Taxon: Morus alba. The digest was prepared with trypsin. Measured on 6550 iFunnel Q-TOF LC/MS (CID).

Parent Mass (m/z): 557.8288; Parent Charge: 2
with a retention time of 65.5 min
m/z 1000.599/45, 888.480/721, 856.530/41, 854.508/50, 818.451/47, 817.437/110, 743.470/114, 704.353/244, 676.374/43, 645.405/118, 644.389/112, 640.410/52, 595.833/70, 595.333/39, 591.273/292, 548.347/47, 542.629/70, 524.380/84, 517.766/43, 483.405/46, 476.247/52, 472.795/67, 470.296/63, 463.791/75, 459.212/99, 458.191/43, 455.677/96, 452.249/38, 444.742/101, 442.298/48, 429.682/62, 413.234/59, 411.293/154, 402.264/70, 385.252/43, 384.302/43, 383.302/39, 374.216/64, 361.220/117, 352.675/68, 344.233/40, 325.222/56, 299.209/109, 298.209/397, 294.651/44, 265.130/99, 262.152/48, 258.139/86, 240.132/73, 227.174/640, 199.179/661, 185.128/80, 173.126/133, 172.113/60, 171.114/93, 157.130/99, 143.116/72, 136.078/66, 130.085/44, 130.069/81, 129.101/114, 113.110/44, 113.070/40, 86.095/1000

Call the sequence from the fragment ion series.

Precursor m/z 557.8288 at 2+ works out to 1113.643 Da neutral mass.

Stepping through the y ions from the C-terminus, beginning from water plus a proton (19.018):
y2 262.152: +243.134 = possibly D + K, or R + S
y3 361.220: +99.068 = V
y4 476.247: +115.027 = D
y5 591.273: +115.026 = D
y6 704.353: +113.080 = L/I
y7 817.437: +113.084 = L/I
y8 888.480: +71.043 = A
Last y ion to whole peptide (MH+): 226.17 = a mass that would fit L/I + L/I

b series | from N-terminus | start H+ (1.007):
b2 227.174: +226.167 = a mass that would fit L/I + L/I
b3 298.209: +71.035 = A
b4 411.293: +113.084 = L/I
b5 524.380: +113.087 = L/I

Partial sequence: <226.167>ALLDDV<243.134>. L stands for leucine or isoleucine, which have the same mass.

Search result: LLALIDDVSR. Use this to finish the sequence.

226.167 = LL (calculated 226.168)
243.134 = SR (calculated 243.133)
Calculated mass 1113.639 Da; observed 1113.643 Da.

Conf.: 99%
Peak assignments: L/I immonium (86.095) | internal LA (185.128) | a2 (199.179) | b2 (227.174) | y2 (262.152) | b3 (298.209) | y3 (361.220) | a4 (383.302) | b4 (411.293) | y8 2+ (444.742) | y4-NH3 (459.212) | y4 (476.247) | b5 (524.380) | y5 (591.273) | y6 (704.353) | y7 (817.437) | y8 (888.480)